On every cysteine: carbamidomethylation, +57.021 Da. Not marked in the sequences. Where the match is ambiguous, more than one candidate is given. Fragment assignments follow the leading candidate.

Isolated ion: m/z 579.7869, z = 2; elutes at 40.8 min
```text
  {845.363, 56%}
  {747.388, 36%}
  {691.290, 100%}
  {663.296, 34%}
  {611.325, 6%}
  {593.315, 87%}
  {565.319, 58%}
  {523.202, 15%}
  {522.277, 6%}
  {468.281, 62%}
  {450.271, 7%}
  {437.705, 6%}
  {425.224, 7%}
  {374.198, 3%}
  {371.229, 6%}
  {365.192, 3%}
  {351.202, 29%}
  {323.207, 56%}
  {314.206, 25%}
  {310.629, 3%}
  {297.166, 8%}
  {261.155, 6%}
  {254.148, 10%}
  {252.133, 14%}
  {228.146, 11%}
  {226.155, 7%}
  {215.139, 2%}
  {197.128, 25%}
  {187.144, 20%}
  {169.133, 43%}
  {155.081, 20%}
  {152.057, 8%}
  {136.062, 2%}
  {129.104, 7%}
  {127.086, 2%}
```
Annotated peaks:
314.21,y3 +PVV
371.23,y4 +G
468.28,y5 +P
228.15,b2 +RA
523.20,b5 +S[+79.9663]AG
310.63,b6^2 +P
691.29,b7 +A
845.36,b9 +PG
297.17,b3-98
425.22,b5-98
522.28,b6-98
593.32,b7-98
747.39,b9-98
374.20,b9-98^2
663.30,a7
127.09,internal-GP-28
155.08,internal-GP
169.13,internal-PV-28
197.13,internal-PV
252.13,internal-PGP
254.15,internal-GPV
351.20,internal-PGPV
Peptide: RAS[+79.9663]AGPAPGPVV (0.99)
Modifications: phosphorylation on S3 | Cleavages seen: 6 of 11 | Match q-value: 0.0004 | Protein: TBC1 domain family member 10B (TBC1D10B, Q4KMP7) | Species: Homo sapiens | Peptide ends: one end was not made by the enzyme | Stretches of unproven order: R1-A2, S3-G5, P10-V12

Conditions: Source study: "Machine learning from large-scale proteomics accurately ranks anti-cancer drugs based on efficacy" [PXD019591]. Biological source: Homo sapiens. Sample conditions: material: cancer cell line. Digestion enzyme: trypsin. MS instrument: Q Exactive Plus.